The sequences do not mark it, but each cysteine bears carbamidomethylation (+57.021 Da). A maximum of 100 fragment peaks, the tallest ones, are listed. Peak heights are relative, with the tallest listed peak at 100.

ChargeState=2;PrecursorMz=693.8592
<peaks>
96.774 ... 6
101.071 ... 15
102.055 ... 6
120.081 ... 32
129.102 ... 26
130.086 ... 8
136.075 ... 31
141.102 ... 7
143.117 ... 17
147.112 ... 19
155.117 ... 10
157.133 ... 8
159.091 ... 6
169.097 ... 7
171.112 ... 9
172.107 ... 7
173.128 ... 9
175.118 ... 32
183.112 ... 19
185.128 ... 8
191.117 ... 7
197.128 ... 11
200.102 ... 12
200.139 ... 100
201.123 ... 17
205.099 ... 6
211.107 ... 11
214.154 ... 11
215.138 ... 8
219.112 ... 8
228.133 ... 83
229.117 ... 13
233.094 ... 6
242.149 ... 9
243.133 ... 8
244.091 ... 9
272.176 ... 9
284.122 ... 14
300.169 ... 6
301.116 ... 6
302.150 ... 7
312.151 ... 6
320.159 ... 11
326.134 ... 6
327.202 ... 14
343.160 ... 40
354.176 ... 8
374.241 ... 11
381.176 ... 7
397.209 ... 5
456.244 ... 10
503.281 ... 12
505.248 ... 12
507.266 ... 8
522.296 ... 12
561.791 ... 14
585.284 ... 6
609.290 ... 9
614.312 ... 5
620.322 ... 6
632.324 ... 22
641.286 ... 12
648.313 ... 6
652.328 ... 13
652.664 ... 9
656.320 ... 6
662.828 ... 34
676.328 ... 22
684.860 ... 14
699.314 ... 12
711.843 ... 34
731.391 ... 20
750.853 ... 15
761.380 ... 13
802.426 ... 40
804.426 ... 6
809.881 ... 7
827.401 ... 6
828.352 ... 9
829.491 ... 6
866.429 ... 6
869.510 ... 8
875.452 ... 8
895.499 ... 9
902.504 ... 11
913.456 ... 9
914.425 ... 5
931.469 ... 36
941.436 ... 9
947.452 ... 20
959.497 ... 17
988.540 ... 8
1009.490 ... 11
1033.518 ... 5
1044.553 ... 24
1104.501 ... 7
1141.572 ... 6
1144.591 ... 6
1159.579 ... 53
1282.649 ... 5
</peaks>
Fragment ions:
  147.112 y1 +K
  374.241 y4 +GAV
  503.281 y5 +E
  632.324 y6 +E
  731.391 y7 +V
  802.426 y8 +A
  931.469 y9 +E
  1044.553 y10 +L
  1159.579 y11 +D
  228.133 b2 +NL
  343.160 b3 +D
  456.244 b4 +L
  585.284 b5 +E
  656.320 b6 +A
  129.102 y1-H2O
  130.086 y1-NH3
  614.312 y6-H2O
  913.456 y9-H2O
  1141.572 y11-H2O
  211.107 b2-NH3
  326.134 b3-NH3
  866.429 b8-H2O
  200.139 a2
  102.055 E immonium
Best match: NLDLEAVEEGAVK
Certainty: secure
Modified residues: none
Elemental formula: C59H99N15O23
Monoisotopic mass: 1385.7038 Da
Mass error: +0.0 ppm
Bonds covered: 9 of 12
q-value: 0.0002
Measured neutral mass: 1385.704 Da
Order not fixed by the main ion series: N1-L2, G10-V12

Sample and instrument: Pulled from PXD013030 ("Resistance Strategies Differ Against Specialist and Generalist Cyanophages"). Experimental condition: organism: Synechococcus; treatment: cyanophage infection. The peptides result from digestion with trypsin. Tandem mass spectra were obtained on Q Exactive by means of HCD fragmentation.